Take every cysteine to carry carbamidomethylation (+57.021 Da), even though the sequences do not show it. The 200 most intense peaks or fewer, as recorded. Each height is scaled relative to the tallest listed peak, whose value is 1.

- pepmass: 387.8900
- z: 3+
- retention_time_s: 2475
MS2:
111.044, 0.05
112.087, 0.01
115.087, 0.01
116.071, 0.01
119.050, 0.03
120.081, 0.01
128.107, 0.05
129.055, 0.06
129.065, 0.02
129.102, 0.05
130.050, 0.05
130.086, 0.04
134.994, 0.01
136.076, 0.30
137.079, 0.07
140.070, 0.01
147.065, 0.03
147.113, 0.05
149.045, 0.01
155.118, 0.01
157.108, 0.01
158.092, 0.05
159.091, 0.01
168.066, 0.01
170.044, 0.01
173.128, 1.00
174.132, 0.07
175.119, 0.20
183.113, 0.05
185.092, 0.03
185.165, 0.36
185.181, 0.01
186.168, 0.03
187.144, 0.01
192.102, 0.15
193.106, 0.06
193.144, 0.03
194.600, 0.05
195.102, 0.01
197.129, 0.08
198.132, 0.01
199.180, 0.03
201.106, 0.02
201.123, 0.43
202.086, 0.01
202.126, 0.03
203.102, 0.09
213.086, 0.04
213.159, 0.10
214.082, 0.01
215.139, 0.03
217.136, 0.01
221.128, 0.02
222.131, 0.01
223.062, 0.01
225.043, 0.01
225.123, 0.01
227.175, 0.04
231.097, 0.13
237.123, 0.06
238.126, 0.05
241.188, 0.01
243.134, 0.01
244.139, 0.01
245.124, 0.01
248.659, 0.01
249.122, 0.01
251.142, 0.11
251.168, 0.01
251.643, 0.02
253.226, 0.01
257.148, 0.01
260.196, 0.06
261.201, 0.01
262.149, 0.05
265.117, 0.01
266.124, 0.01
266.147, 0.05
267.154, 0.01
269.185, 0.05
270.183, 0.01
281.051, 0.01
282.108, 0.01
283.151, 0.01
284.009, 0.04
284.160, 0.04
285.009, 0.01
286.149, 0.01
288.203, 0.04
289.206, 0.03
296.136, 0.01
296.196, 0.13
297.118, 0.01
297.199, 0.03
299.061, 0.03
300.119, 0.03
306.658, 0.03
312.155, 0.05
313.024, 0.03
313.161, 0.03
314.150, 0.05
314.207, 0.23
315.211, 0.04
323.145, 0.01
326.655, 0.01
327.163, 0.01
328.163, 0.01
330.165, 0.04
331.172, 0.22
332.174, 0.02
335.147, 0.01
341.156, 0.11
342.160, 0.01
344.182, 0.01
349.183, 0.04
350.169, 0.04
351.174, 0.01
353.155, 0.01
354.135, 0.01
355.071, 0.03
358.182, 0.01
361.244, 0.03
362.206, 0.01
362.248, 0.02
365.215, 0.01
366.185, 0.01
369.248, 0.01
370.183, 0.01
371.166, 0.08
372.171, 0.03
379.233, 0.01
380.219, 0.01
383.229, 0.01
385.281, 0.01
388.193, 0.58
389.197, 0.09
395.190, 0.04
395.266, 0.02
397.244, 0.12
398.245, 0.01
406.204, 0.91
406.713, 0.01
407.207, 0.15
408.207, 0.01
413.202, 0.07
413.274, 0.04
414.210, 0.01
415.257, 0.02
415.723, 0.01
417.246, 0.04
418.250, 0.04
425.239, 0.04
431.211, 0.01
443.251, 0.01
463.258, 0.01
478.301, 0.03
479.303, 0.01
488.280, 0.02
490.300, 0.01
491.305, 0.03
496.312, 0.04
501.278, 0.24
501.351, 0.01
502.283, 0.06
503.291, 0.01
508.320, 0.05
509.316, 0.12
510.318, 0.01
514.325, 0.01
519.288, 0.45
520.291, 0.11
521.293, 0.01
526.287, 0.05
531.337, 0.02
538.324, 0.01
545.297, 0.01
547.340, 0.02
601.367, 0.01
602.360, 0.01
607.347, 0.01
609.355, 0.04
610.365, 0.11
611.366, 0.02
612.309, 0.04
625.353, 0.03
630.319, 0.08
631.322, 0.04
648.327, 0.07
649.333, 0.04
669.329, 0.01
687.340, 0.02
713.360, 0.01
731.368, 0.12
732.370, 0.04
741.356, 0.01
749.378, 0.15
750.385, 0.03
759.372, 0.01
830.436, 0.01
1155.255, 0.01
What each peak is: 112.087 imm(R-NH3), 157.108 y(1)-H2O+, 158.092 y(1)-NH3+, 173.128 a(2)+, 174.132 a(2)+ 13C, 175.119 y(1)+, 183.113 b(2)-H2O+, 185.165 LV-CO internal, 186.168 LV-CO internal 13C, 194.600 y(4)-H2O++, 195.102 y(4)-H2O++ 13C, 199.180 LL-CO internal, 201.123 b(2)+, 202.126 b(2)+ 13C, 203.102 TE-CO internal, 213.086 TE-H2O internal, 213.159 LV internal, 215.139 EL-CO internal, 225.123 EL-H2O internal, 227.175 LL internal, 231.097 TE internal, 243.134 EL internal, 244.139 y(2)-H2O+, 245.124 y(2)-NH3+, 251.142 y(5)-H2O++, 251.643 y(5)-H2O++ 13C, 262.149 y(2)+, 296.196 b(3)-H2O+, 297.199 b(3)-H2O+ 13C, 312.155 VTE-H2O internal, 314.207 b(3)+, 315.211 b(3)+ 13C, 330.165 VTE internal, 331.172 y(3)-H2O+, 332.174 y(3)-H2O+ 13C, 344.182 TEL internal, 349.183 y(3)+, 366.185 y(7)-H2O++, 385.281 a(4)+, 388.193 y(4)-H2O+, 389.197 y(4)-H2O+ 13C, 395.266 b(4)-H2O+, 406.204 y(4)+, 407.207 y(4)+ 13C, 408.207 y(4)+ 13C2, 413.274 b(4)+, 415.723 y(8)-H2O++, 443.251 LVTE internal, 496.312 b(5)-H2O+, 501.278 y(5)-H2O+, 502.283 y(5)-H2O+ 13C, 503.291 y(5)-H2O+ 13C2, 514.325 b(5)+, 519.288 y(5)+, 520.291 y(5)+ 13C, 521.293 y(5)+ 13C2, 625.353 b(6)-H2O+, 630.319 y(6)-H2O+, 631.322 y(6)-H2O+ 13C, 648.327 y(6)+, 649.333 y(6)+ 13C, 731.368 y(7)-H2O+, 732.370 y(7)-H2O+ 13C, 749.378 y(7)+, 750.385 y(7)+ 13C, 830.436 y(8)-H2O+
Interpretation: SLLVTELGSSR
Conf.: fairly confident
Bond coverage: 9 of 10
Protein: Inositol monophosphatase 1 (IMPA1, P29218)
Protein's organism: Homo sapiens
Measured neutral mass: 1160.648 Da
Residues the ladder does not order: S1-L2

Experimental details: The sample is from Homo sapiens. Proteolysis: trypsin. Dissociation method: HCD.